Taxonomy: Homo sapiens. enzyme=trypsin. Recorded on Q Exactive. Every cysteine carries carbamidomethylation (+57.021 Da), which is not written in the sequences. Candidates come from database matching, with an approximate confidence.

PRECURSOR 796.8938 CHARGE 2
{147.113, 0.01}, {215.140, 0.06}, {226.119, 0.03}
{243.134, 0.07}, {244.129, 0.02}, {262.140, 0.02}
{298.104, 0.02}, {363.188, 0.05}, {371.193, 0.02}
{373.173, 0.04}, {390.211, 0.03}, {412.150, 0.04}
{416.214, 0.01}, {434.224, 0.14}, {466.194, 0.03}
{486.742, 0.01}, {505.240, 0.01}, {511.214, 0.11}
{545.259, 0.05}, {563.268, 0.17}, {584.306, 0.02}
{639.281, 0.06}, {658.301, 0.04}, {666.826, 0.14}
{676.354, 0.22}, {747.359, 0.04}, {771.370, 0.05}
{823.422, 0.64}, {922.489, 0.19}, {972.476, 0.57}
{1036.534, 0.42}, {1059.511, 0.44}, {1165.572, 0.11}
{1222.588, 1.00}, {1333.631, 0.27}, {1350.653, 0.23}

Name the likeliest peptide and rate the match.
{"LEQGENVFLQ(deam)ATDK": 0.99}

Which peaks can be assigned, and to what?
[(147.113, "y1"), (215.140, "a2"), (243.134, "b2"), (244.129, "y2-H2O"), (262.140, "y2"), (363.188, "y3"), (371.193, "b3"), (416.214, "y4-H2O"), (434.224, "y4"), (545.259, "y5-H2O"), (563.268, "y5"), (666.826, "y12-H2O(2+)"), (676.354, "y6"), (823.422, "y7"), (922.489, "y8"), (1036.534, "y9"), (1165.572, "y10"), (1222.588, "y11"), (1333.631, "y12-NH3"), (1350.653, "y12")]